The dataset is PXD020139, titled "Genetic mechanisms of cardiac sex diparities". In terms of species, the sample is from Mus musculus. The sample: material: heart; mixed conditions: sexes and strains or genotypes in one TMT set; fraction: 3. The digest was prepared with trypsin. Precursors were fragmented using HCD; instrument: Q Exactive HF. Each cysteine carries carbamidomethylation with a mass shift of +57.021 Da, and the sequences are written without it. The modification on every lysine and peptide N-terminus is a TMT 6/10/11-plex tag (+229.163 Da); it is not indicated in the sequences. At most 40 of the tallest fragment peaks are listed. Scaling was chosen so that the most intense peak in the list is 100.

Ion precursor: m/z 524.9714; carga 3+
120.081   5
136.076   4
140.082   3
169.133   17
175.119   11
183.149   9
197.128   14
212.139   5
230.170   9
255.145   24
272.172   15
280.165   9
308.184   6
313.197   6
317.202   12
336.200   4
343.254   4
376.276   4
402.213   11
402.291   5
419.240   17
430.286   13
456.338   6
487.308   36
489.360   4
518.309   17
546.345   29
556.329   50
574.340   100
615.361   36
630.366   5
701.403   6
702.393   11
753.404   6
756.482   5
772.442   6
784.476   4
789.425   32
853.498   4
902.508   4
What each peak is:
imm(F): 120.081
int PV-CO: 169.133
y1: 175.119
int PV: 197.128
cleaved tag: 230.170
y2-NH3: 255.145
y2: 272.172
y5++: 308.184
b1: 317.202
y3-NH3: 402.213
a2: 402.291
y3: 419.240
b2: 430.286
b3: 487.308
y4: 518.309
a4: 546.345
b4-H2O: 556.329
b4: 574.340
y5: 615.361
y6: 702.393
a6: 756.482
b6: 784.476
y7: 789.425
b7-H2O: 853.498
y8: 902.508
Sequences that fit:
- SLGSPLSSPVFPR (99%)
Elemental formula: C69[13C]4H118N17[15N]O20
Precursor mass error: +3.1 ppm
Share of listed intensity explained: 86%
Cleavages seen: 12 of 12
Protein: Desmin (Des, P31001)
Location: 25-37
Precursor neutral mass: 1571.892 Da
Specificity: one end was not made by the enzyme
Residues whose order the peaks leave open: none